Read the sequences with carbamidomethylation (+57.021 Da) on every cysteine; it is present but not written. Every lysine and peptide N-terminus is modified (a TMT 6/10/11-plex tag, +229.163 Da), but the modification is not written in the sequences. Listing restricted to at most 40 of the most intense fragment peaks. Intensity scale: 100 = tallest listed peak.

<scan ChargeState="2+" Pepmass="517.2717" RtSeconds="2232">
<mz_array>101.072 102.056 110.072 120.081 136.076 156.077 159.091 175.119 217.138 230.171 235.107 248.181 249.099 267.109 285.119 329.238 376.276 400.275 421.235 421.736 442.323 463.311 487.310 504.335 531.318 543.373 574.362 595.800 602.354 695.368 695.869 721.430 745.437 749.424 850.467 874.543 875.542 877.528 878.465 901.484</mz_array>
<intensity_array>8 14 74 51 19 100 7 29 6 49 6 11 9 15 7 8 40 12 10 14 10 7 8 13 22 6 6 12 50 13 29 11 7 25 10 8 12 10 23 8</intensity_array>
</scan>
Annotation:
* 156.077 = y1+ +H
* 285.119 = y2+ +E
* 400.275 = b2+ +GL
* 531.318 = b3+ +M
* 602.354 = b4+ +A
* 749.424 = b5+ +F
* 878.465 = b6+ +E
* 267.109 = y2-H2O+
* 574.362 = a4+
* 721.430 = a5+
* 850.467 = a6+
* 102.056 = immonium E
* 110.072 = immonium H
* 120.081 = immonium F
* 230.171 = cleaved tag
ID: GLMAFEH (confidence 95%)
Formula: C44[13C]4H73N10[15N]O12S
Protein match: Glucosidase II alpha subunit (Ganab, D3ZAN3)
Species: Rattus norvegicus
Measured neutral mass: 1032.529 Da
Order not shown by the fragments: G1-L2

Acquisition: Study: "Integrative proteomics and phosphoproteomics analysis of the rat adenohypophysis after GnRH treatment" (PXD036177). The material is from Rattus norvegicus. The sample: material: adenohypophysis; multiplexed conditions: negative control and GnRH (gonadorelin) treated. The sample was digested using trypsin. These are HCD spectra acquired on Q Exactive HF.